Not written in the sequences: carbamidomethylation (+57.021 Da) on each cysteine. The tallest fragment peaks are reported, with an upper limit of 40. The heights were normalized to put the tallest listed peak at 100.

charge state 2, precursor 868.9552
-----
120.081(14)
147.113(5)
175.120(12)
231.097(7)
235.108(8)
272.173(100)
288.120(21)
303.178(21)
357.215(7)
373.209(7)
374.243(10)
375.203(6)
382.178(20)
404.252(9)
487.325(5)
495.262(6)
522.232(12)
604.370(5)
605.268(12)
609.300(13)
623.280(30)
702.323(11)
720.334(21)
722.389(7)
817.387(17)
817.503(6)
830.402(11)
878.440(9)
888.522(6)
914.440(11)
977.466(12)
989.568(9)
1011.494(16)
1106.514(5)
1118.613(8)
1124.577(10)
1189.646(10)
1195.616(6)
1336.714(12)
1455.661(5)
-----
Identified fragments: 120.081: Imm-F | 147.113: y1 | 231.097: b2 | 288.120: b3 | 357.215: int GVTV | 404.252: y4 | 604.370: y6 | 888.522: y10 | 977.466: b10 | 989.568: y11 | 1118.613: y12 | 1189.646: y13 | 1336.714: y14
Proposed sequence: TEGIFAETAGGVTVGVTK, 0.99
Chemical formula: C76H125N19O27
Monoisotopic mass: 1735.8992 Da
Protein: Threonine synthase (thrC3, A0ABY3Z0Q9)
Residues: 359-376
Taxon: Streptomyces rimosus
Observed mass: 1735.896 Da
Order not fixed by the main ion series: T1-E2, A9-G10, G11-V12, T13-V14, G15-T17

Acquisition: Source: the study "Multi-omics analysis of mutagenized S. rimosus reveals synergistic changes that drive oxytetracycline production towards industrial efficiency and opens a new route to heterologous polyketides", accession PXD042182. The biological source of the sample is Streptomyces rimosus subsp. rimosus. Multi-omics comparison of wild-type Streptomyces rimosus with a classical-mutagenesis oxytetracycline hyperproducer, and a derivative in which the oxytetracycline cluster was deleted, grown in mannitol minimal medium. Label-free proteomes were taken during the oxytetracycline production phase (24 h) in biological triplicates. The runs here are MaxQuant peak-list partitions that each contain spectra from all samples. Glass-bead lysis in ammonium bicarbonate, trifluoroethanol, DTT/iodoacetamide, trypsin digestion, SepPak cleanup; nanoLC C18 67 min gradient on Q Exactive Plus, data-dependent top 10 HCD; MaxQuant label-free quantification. The sample: material: cells. Digestion enzyme: trypsin. Fragment peaks have been charge-reduced to 1+ wherever their charge could be determined.